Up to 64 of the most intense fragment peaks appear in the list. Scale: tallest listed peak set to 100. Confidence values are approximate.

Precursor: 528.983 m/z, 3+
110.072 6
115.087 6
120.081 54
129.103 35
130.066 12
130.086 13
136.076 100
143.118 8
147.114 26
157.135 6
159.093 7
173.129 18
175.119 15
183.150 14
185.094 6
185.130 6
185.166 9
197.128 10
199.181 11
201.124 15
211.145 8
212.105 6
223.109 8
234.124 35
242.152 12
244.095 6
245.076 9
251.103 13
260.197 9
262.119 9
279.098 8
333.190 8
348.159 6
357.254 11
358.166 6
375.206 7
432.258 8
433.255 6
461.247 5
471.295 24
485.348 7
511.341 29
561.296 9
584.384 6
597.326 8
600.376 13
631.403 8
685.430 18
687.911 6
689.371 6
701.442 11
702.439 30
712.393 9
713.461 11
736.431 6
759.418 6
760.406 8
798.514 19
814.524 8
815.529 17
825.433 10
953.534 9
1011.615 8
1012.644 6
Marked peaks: y1-H2O (129.10); y1-NH3 (130.09); immonium Y (136.08); y1 (147.11); a2 (183.15); b2 (211.15); y2 (260.20); internal PSY (348.16); y3 (357.25); b4 (461.25); y4 (485.35); y5 (600.38); y12++ (687.91); y6 (713.46); y13++ (736.43); b7 (759.42); y9 (1011.62)
Matches:
  LPSYIANLLDKPLK	99%
Calculated mass: 1583.9287 Da | Intensity explained: 33% | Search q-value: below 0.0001 | Observed mass: 1583.927 Da | Residues the ladder does not order: S3-Y4, A6-N7

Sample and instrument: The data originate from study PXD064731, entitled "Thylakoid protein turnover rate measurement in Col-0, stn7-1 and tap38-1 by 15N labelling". The sample comes from Arabidopsis thaliana. Cleaved with trypsin. Note that the data were acquired on Orbitrap Exploris 240 with HCD fragmentation.